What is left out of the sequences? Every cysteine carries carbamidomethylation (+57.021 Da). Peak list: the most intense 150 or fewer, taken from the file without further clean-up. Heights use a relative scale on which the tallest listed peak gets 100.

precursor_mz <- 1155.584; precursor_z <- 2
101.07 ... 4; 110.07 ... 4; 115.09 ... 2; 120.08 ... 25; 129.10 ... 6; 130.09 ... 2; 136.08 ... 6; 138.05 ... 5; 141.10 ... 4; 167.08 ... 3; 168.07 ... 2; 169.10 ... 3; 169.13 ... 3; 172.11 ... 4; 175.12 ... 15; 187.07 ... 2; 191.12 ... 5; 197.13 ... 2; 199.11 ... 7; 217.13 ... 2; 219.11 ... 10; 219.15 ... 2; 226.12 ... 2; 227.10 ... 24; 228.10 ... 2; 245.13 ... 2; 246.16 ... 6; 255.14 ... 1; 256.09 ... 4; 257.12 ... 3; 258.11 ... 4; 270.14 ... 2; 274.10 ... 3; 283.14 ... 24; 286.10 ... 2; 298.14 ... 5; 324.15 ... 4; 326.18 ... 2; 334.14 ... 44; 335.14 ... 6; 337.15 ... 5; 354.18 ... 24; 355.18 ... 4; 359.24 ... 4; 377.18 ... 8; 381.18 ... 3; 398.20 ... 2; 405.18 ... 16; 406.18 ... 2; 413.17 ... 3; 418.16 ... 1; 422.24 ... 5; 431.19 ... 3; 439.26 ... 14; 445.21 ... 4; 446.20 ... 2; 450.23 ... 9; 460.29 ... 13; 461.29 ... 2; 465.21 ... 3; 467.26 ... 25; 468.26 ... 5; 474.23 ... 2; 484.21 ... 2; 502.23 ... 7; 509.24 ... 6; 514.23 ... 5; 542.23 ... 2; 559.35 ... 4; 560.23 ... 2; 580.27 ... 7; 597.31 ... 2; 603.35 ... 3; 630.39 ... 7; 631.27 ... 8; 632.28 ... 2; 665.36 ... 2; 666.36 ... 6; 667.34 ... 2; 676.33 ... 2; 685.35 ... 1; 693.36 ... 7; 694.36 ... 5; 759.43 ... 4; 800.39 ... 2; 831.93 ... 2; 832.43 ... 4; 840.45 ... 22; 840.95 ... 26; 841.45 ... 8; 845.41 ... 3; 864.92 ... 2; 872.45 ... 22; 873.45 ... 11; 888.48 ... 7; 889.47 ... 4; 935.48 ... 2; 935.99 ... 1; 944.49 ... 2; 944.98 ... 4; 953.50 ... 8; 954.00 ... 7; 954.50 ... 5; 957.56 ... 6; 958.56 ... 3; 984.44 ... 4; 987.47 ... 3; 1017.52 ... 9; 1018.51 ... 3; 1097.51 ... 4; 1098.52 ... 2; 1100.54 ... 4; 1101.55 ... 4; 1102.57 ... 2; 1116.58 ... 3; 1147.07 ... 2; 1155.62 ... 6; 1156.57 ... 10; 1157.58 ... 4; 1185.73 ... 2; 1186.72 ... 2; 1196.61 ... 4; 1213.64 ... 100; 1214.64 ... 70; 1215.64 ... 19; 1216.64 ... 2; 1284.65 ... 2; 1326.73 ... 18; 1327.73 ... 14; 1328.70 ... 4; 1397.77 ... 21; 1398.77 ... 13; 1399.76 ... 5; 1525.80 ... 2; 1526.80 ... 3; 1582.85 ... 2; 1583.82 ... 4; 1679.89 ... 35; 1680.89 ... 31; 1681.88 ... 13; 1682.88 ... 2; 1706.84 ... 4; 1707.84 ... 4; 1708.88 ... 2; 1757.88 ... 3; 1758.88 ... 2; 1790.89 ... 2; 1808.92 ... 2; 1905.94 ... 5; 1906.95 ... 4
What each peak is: 1213.64 y11, 1214.64 y11 M+1, 334.14 b3, 1679.89 y16, 1680.89 y16 M+1, 840.95 y16++ M+1, 467.26 int(PGQAL), 120.08 F immonium, 354.18 int(PGQA), 283.14 int(PGQ), 227.10 int(PE), 840.45 y16++, 1397.77 y13, 1215.64 y11 M+2, 1326.73 y12, 405.18 b4, 175.12 y1, 1327.73 y12 M+1, 1681.88 y16 M+2, 1398.77 y13 M+1, 460.29 y4, 219.11 b2, 1017.52 y9, 631.27 b6, 377.18 a4, 953.50 y18++, 841.45 y16++ M+2, 888.48 y8, 502.23 b5, 954.00 y18++ M+1, 630.39 y6, 199.11 int(PE-CO), 335.14 b3 M+1, 246.16 y2, 509.24 int(PEPGQ), 298.14 int(APE), 468.26 int(PGQAL) M+1, 191.12 a2, 954.50 y18++ M+2, 944.98 y18-NH3++, 759.43 y7, 559.35 y5, 1097.51 b11, 984.44 b10, 889.47 y8 M+1, 258.11 int(ADA), 1196.61 y11-NH3, 101.07 Q immonium, 324.15 int(PEP), 359.24 y3, 141.10 int(AP-CO), 413.17 int(DAPE), 1116.58 y10, 381.18 int(PEPG), 169.10 int(AP), 257.12 int(GQA), 169.13 int(PV-CO), 1808.92 y17, 831.93 y16-NH3++, 228.10 int(PE) M+1, 632.28 b6 M+1, 406.18 b4 M+1, 944.49 y18-H2O++, 1216.64 y11 M+3, 1098.52 b11 M+1, 474.23 a5, 1582.85 y15, 1147.07 parent-NH3++, 1525.80 y14, 484.21 b5-H2O, 197.13 int(PV), 461.29 y4 M+1, 1682.88 y16 M+3, 187.07 int(AD)
Proposed sequence: FADAPEPGQALPVEEEAVTLAR (0.99)
Chemical formula: C102H160N26O35; Monoisotopic mass: 2309.1539 Da; Explained intensity: 74%; Protein match: 182 kDa tankyrase-1-binding protein (TNKS1BP1, Q9C0C2); Taxon: Homo sapiens; Observed mass: 2309.153 Da

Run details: Organism(s): Homo sapiens. Method used for fragmentation: HCD.